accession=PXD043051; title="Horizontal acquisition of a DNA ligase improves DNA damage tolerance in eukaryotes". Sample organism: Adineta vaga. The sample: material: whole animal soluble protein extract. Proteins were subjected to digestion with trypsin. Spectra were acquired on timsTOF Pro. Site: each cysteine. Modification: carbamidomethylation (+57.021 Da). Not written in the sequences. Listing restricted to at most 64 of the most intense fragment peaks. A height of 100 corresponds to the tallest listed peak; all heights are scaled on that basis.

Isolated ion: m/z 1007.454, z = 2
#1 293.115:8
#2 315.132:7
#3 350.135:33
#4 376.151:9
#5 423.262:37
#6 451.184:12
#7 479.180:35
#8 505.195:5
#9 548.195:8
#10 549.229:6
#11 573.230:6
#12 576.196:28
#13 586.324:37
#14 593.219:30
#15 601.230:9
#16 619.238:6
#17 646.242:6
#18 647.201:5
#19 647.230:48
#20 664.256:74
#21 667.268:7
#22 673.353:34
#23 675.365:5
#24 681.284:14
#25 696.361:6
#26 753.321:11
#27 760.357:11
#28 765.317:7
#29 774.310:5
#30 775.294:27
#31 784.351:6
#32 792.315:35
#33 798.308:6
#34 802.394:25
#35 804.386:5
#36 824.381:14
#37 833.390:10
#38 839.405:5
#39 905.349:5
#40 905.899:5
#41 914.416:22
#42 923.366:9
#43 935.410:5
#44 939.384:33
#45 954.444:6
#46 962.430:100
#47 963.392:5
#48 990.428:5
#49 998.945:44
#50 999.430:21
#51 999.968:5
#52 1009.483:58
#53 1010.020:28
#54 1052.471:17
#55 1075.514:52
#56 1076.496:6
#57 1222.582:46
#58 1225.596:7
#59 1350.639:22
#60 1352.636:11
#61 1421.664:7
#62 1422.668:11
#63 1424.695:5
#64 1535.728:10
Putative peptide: DAYENAQFLCESYYLK
Chance of being right: 0.99
Chemical formula: C91H128N20O30S; Intensity explained: 72%; Bond coverage: 12 of 15; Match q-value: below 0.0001; Measured neutral mass: 2012.893 Da; Order not fixed by the main ion series: D1-A2, Y14-K16
Fragment matches: internal-YE at 293.115; internal-ENA at 315.132; b3 at 350.135; y3 at 423.262; a4 at 451.184; b4 at 479.180; b5-NH3 at 576.196; y4 at 586.324; b5 at 593.219; b6-H2O at 646.242; b6-NH3 at 647.230; b6 at 664.256; y5 at 673.353; b7-H2O at 774.310; b7-NH3 at 775.294; b7 at 792.315; y6 at 802.394; y13-NH3++ at 824.381; y14-NH3++ at 905.899; y14++ at 914.416; b8 at 939.384; y7 at 962.430; precursor-NH3++ at 998.945; b9 at 1052.471; y8 at 1075.514; y9 at 1222.582; y10 at 1350.639; y11 at 1421.664; y12 at 1535.728